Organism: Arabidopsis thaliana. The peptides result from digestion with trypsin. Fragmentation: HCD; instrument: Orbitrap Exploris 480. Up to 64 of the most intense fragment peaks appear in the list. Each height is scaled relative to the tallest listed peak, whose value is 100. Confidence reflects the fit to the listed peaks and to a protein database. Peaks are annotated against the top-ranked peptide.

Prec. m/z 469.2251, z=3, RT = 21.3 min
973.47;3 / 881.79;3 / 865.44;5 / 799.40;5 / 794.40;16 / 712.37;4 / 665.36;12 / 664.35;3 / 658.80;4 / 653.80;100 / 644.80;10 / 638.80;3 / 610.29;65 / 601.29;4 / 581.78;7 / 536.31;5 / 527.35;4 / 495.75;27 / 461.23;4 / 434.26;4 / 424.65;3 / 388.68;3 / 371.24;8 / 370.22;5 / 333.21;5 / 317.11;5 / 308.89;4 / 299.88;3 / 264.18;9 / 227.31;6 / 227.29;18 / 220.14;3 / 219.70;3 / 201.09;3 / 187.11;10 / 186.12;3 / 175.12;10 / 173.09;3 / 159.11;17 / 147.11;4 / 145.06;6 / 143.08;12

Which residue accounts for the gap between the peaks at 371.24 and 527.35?
The separation is 156.11, consistent with arginine (R) at residue mass 156.10.

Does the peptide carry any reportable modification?
None to report.

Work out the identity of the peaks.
{"y1": 175.12, "y3": 371.24, "y3^2": 186.12, "y4": 527.35, "y4^2": 264.18, "y9^2": 495.75, "y11^2": 581.78, "y12^2": 610.29, "y13^2": 653.80, "b2": 187.11, "y6-17": 712.37, "y7-17": 799.40, "y9-17": 973.47, "y12-18^2": 601.29, "y13-18^2": 644.80, "a2": 159.11, "SG internal": 145.06, "SGGD internal": 317.11}

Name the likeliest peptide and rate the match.
VSGGDSSSSDRPVR [firm]

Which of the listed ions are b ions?
b2.

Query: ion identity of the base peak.
The peak at m/z 653.80 is the ion y13^2, which here means the last 13 residues (SGGDSSSSDRPVR), charge 2+.

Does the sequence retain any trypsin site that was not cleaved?
No missed sites.

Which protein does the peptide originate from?
Choline-phosphate cytidylyltransferase 2 (CCT2, F4JJE0), residues 9 to 22; the same sequence is also encoded elsewhere (other genes: 2).